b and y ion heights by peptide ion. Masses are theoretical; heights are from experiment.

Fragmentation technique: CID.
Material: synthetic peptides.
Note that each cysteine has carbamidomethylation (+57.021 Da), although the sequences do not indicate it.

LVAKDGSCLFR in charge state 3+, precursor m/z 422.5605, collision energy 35
161.597:1 = y2++
175.119:3 = y1
206.650:1 = b4++
213.160:144 = b2
218.139:2 = y3++
264.163:1 = b5++
284.197:4 = b3
292.674:1 = b6++
298.155:10 = y4++
322.187:23 = y2
336.190:6 = b7++
341.671:2 = y5++
416.205:15 = b8++
427.695:1 = y7++
435.271:26 = y3
472.747:6 = b9++
491.742:26 = y8++
527.261:999 = y9++
527.319:999 = b5
546.281:1 = b10++
576.795:97 = y10++
584.340:4 = b6
595.302:16 = y4
671.372:5 = b7
682.334:1 = y5
739.356:4 = y6
831.403:4 = b8
854.383:12 = y7

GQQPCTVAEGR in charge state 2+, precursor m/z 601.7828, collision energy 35
175.119:1 = y1
186.087:61 = b2
232.140:58 = y2
266.148:1 = y5++
314.146:195 = b3
316.672:1 = y6++
361.183:40 = y3
396.687:6 = y7++
411.199:3 = b4
432.220:160 = y4
445.213:25 = y8++
509.243:164 = y9++
531.289:31 = y5
571.229:9 = b5
632.336:23 = y6
672.277:14 = b6
771.345:78 = b7
792.367:16 = y7
842.383:29 = b8
889.420:999 = y8
971.425:49 = b9
1017.478:104 = y9
1028.447:7 = b10

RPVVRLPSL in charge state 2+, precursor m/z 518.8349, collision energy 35
219.134:40 = y2
254.161:21 = b2
293.190:4 = y5++
304.703:342 = b5++
316.187:207 = y3
353.230:64 = b3
361.245:110 = b6++
392.258:17 = y7++
409.772:54 = b7++
429.271:76 = y4
440.784:298 = y8++
452.298:204 = b4
453.288:775 = b8++
585.372:28 = y5
608.399:46 = b5
684.440:114 = y6
721.483:13 = b6
783.509:98 = y7
818.536:4 = b7
880.561:999 = y8
905.568:17 = b8

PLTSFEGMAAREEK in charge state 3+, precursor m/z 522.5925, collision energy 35
147.113:1 = y1
203.103:1 = y3++
211.144:61 = b2
276.155:47 = y2
281.153:1 = y4++
312.192:21 = b3
316.672:3 = y5++
352.190:9 = y6++
399.224:5 = b4
405.198:3 = y3
417.711:3 = y7++
446.221:50 = y8++
510.743:50 = y9++
546.292:5 = b5
561.299:7 = y4
581.290:11 = b11++
584.277:41 = y10++
627.793:111 = y11++
632.336:18 = y5
645.811:107 = b12++
675.335:13 = b6
678.317:999 = y12++
703.373:18 = y6
710.332:29 = b13++
732.356:15 = b7
734.859:180 = y13++
834.414:2 = y7
863.397:5 = b8
891.435:8 = y8
934.434:1 = b9
1005.471:1 = b10
1020.478:1 = y9
1167.546:1 = y10
1254.578:1 = y11
1290.615:1 = b12